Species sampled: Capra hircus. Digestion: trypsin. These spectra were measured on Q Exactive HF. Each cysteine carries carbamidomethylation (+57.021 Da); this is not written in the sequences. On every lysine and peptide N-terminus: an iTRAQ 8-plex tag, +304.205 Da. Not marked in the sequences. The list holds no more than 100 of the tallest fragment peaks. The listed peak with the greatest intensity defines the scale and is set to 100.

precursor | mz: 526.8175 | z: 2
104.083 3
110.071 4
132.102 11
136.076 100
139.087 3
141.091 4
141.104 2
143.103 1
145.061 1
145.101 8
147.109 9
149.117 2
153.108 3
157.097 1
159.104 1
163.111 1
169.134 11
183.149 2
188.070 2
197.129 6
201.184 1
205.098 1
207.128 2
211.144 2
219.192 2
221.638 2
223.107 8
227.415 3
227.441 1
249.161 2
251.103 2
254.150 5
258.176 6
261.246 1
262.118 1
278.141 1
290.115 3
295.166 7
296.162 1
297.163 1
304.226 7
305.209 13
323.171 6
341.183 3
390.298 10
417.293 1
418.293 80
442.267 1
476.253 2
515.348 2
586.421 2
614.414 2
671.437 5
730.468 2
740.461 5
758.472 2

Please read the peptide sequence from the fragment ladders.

Since the precursor at m/z 526.8175 has charge 2+, its neutral mass is 1051.620 Da.

b series | from N-terminus | start H+ (1.007):
b1 418.293: +417.286 = L/I with the terminal +304.21
b2 515.348: +97.055 = P
b3 614.414: +99.066 = V
b4 671.437: +57.023 = G
b5 758.472: +87.035 = S
How far from the last b ion to MH+ minus water? 276.15 = a gap that fits L/I + Y (order open)

That gives LPVGS{276.15}; these steps do not settle the rest. Leu and Ile weigh the same, so both are written L.

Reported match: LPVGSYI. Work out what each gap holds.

276.15 = YI (calculated 276.147)
Total: 1051.622 Da calculated, 1051.620 Da from the precursor.

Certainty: 0.98
Ions assigned:
ion	m/z
y(1)	132.102
y(2)	295.166
b(1)	418.293
b(2)	515.348
b(3)	614.414
b(4)	671.437
b(5)	758.472
b(5)-H2O	740.461
a(1)	390.298
a(3)	586.421
internal-GS	145.061
internal-VG	157.097
internal-PV-CO	169.134
internal-PV	197.129
internal-SY-CO	223.107
internal-SY	251.103
internal-PVG	254.150
internal-PVGS	341.183
immonium Y	136.076